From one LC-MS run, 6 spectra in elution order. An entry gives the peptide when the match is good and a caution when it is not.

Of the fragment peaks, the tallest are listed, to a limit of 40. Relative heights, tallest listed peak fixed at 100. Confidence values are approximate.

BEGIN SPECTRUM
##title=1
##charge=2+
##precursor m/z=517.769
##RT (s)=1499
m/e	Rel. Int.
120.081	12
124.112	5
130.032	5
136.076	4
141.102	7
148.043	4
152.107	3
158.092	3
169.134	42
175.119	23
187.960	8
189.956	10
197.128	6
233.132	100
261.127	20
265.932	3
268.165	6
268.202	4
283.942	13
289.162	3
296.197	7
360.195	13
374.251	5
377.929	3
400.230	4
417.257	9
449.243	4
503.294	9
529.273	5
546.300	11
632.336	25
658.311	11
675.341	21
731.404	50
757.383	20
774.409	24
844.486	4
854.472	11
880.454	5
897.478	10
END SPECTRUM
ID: M[+15.9949]IVEEAK[+43.0058]R (85%); none of these (15%)
Calculated mass: 1033.5226 Da
Backbone bonds with an ion: 5 of 7
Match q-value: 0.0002
Source protein: T-complex protein 1 subunit epsilon (PTSG_10217, F2UQN0)
Protein positions: 389-396
Assignments: y1-NH3 (158.092) | y1 (175.119) | b2-CH4SO (197.128) | a2 (233.132) | b2 (261.127) | b3-CH4SO (296.197) | b3 (360.195) | y3-NH3 (400.230) | y3 (417.257) | y4-NH3 (529.273) | y4 (546.300) | y5-NH3 (658.311) | y5 (675.341) | y6-NH3 (757.383) | y6 (774.409)

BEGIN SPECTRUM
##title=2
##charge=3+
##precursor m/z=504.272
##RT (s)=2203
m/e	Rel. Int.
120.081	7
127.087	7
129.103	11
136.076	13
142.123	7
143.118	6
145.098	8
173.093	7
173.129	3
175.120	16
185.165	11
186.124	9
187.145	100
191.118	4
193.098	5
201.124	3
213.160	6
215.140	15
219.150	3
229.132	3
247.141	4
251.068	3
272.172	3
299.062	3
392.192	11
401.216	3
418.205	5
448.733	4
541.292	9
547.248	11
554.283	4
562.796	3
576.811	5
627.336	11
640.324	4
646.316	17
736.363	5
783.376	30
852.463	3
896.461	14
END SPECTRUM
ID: [+43.0058]-TITAGKIHVENER (65%); TITAGK[+43.0058]IHVENER (10%); none of these (25%)
Assignments for the first candidate: y1 (175.120) | y6 2+ (392.192) | y3 (418.205) | y7 2+ (448.733) | y9 2+ (541.292) | y4 (547.248) | y10 2+ (576.811) | y11 2+ (627.336) | y5 (646.316) | y6 (783.376) | y7 (896.461)

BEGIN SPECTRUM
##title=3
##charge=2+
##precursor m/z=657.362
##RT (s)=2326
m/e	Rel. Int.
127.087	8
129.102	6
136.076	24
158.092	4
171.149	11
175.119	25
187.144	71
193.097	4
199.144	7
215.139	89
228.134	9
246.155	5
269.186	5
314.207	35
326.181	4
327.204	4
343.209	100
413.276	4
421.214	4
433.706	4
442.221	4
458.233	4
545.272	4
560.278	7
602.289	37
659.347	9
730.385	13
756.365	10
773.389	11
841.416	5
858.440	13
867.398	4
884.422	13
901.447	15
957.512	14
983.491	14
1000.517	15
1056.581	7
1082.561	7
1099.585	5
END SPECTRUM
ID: TLVVQK[+43.0058]GSDPAR (90%)
Calculated mass: 1312.7099 Da
Backbone bonds with an ion: 10 of 11
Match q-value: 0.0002
Source protein: protein-tyrosine-phosphatase (PTSG_00947, F2TXY6)
Protein positions: 383-394
Assignments: y1-NH3 (158.092) | internal VV-CO (171.149) | y1 (175.119) | a2 (187.144) | internal VV (199.144) | b2 (215.139) | internal VQ (228.134) | y2 (246.155) | b3 (314.207) | y3-NH3 (326.181) | internal VVQ (327.204) | y3 (343.209) | b4 (413.276) | y8-H2O 2+ (442.221) | y4 (458.233) | y5 (545.272) | y6 (602.289) | y7-NH3 (756.365) | y7 (773.389) | y8-NH3 (884.422) | y8 (901.447) | y9-NH3 (983.491) | y9 (1000.517) | y10-NH3 (1082.561) | y10 (1099.585)

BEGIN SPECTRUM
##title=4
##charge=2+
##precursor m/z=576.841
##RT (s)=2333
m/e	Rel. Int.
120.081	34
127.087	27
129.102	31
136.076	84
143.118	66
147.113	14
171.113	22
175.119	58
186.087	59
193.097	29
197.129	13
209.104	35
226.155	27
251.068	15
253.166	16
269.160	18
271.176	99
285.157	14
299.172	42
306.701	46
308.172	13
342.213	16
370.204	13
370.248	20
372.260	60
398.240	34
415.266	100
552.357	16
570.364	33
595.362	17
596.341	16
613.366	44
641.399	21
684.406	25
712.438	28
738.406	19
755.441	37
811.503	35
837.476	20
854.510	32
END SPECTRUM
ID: GAGIVAAPTPK[+43.0058]K (90%)
Calculated mass: 1151.6663 Da
Backbone bonds with an ion: 7 of 11
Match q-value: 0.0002
Assignments: y1-H2O (129.102) | y1 (147.113) | b3 (186.087) | a4 (271.176) | b4 (299.172) | a5 (370.248) | b5 (398.240) | y3 (415.266) | y5-H2O (595.362) | y5-NH3 (596.341) | y5 (613.366) | y6 (684.406) | y7 (755.441) | y8-NH3 (837.476) | y8 (854.510)

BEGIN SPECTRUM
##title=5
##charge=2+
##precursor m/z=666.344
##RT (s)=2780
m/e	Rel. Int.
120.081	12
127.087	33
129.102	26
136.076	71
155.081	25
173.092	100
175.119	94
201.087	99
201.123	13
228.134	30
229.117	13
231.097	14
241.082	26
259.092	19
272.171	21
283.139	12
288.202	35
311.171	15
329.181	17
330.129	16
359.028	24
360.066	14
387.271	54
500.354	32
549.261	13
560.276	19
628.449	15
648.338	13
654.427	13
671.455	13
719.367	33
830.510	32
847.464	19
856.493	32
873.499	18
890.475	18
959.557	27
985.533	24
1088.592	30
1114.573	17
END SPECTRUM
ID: AEEESDK[+43.0058]IVIR (75%); [+43.0058]-AEEESDKIVIR (10%); none of these (15%)
Source protein: K Homology domain-containing protein (PTSG_00962, F2TY00)
Protein positions: 979-989
Assignments for the first candidate: a2 (173.092) | y1 (175.119) | b2 (201.087) | internal EE-CO (231.097) | internal EE-H2O (241.082) | internal EE (259.092) | y2 (288.202) | b3 (330.129) | y3 (387.271) | y4 (500.354) | y5-NH3 (654.427) | y5 (671.455) | y7-NH3 (856.493) | y8-NH3 (985.533) | y9-NH3 (1114.573)

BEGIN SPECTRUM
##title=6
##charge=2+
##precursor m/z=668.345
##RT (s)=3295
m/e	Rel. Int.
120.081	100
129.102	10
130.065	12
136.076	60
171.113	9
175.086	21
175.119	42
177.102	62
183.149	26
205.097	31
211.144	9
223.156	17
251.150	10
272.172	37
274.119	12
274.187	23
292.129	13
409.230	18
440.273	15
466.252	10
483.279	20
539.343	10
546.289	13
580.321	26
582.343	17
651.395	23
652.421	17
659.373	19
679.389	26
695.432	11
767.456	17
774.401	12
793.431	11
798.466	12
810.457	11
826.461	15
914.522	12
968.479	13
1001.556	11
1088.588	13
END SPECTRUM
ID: GFSSFDLVHK[+43.0058]R (75%); [+43.0058]-GFSSFDLVHKR (5%); none of these (20%)
Assignments for the first candidate: imm F (120.081) | y1 (175.119) | a2 (177.102) | b2 (205.097) | b3-H2O (274.119) | b3 (292.129) | y3-NH3 (466.252) | y3 (483.279) | y4 (582.343) | y5 (695.432) | y6-NH3 (793.431) | y6 (810.457)

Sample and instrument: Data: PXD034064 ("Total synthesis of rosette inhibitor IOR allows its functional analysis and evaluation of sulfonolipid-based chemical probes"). Digestion enzyme: trypsin.